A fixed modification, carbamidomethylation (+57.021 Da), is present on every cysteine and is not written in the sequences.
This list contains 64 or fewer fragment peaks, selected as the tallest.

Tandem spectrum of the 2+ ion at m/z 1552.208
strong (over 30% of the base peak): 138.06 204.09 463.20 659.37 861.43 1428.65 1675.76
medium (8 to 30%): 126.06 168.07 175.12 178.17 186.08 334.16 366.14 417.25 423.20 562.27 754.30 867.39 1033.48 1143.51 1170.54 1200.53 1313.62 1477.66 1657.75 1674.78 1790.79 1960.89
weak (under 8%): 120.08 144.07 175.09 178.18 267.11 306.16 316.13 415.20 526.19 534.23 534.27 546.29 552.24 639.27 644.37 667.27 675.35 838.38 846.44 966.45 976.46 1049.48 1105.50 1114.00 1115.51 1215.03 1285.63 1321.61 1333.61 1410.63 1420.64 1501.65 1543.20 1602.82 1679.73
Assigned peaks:
| m/z | ion |
|---|---|
| 175.12 | y1 |
| 417.25 | y3 |
| 546.29 | y4 |
| 659.37 | y5 |
| 861.43 | y7 |
| 976.46 | y8 |
| 1033.48 | y9 |
| 1170.54 | y10 |
| 1333.61 | y11 |
| 1420.64 | y12 |
| 1477.66 | y13 |
| 1675.76 | y15 |
| 838.38 | y15 2+ |
| 1790.79 | y16 |
| 1960.89 | y18 |
| 1049.48 | y19 2+ |
| 1114.00 | y20 2+ |
| 1215.03 | y22 2+ |
| 334.16 | b2 |
| 463.20 | b3 |
| 562.27 | b4 |
| 675.35 | b5 |
| 1143.51 | b9 |
| 1200.53 | b10 |
| 1313.62 | b11 |
| 1428.65 | b12 |
| 1657.75 | y15-H2O |
| 1105.50 | y20-NH3 2+ |
| 1410.63 | b12-H2O |
| 306.16 | a2 |
| 1115.51 | a9 |
| 1285.63 | a11 |
| 1543.20 | p-H2O 2+ |
| 267.11 | int. EH |
| 316.13 | int. WE |
| 415.20 | int. WEV |
| 423.20 | int. HGID |
| 120.08 | Imm-F |
Candidate peptides:
- FWEVISDEHGIDPTGSYHGDSDLQ[+0.9840]LER (0.99)
Modified residues: deamidation on Q24; Formula: C136H195N35O49; Matched intensity: 67%; Bond coverage: 21 of 26; Neutral mass: 3102.401 Da

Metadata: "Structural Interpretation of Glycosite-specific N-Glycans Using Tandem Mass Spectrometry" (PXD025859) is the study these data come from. Experimental condition: organism: Mus musculus; material: brain; treatment: sialidase. The peptides come from proteins digested with trypsin. Run on Orbitrap Fusion Lumos, fragmented with HCD.